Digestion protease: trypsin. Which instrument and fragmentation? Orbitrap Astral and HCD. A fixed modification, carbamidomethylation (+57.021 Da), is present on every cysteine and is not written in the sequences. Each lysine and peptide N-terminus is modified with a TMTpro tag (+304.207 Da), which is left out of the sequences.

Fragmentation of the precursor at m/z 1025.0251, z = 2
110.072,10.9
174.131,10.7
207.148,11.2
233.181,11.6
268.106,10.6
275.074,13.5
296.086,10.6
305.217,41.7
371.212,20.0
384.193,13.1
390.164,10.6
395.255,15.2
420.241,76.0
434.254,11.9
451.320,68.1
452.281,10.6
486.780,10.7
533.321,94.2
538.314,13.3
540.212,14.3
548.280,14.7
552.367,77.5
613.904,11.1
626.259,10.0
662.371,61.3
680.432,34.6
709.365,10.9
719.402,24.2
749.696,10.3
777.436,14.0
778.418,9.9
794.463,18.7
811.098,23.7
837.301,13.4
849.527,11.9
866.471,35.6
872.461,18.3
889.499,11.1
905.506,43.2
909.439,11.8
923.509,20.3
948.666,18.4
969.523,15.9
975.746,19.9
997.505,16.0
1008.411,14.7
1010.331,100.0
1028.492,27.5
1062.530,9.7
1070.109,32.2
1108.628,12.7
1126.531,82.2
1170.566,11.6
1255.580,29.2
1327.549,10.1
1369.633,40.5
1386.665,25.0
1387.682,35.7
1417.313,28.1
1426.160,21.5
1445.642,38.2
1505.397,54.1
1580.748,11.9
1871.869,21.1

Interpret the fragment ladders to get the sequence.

Taking the precursor at m/z 1025.0251 with its charge of 2+, we get a neutral mass of 2048.036 Da.

y series, C-terminal end first, starting from the mass of water plus a proton (19.018):
y1 451.320: +432.302 = K(+304.21)
y2 552.367: +101.047 = T
y3 680.432: +128.065 = Q
y4 794.463: +114.031 = N
y5 923.509: +129.046 = E
y(n) 1387.682: +464.173 = an unassigned stretch
Spacing between the final y ion and MH+: 661.36 = an unassigned stretch

From the N-terminus, the b series, with one proton (1.007) as its origin:
b1 420.241: +419.234 = D with the terminal +304.21
b2 533.321: +113.080 = L/I
b3 662.371: +129.050 = E
b4 719.402: +57.031 = G
b5 866.471: +147.069 = F
b6 997.505: +131.034 = M
b7 1126.531: +129.026 = E
b8 1255.580: +129.049 = E
b9 1369.633: +114.053 = N
MH+ minus water minus the last b ion: 661.40 = an unassigned stretch

The peptide in the match is DIEGFMEENQTK, at 2048.038 Da by calculation. The ladders do not distinguish L from I.

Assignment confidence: 99%
Peak identities: 305.217 is whole tag, 420.241 is b1, 451.320 is y1, 533.321 is b2, 552.367 is y2, 662.371 is b3, 680.432 is y3, 719.402 is b4, 777.436 is y4-NH3, 794.463 is y4, 866.471 is b5, 905.506 is y5-H2O, 923.509 is y5, 997.505 is b6, 1126.531 is b7, 1255.580 is b8, 1369.633 is b9, 1387.682 is y9, 1580.748 is b11-H2O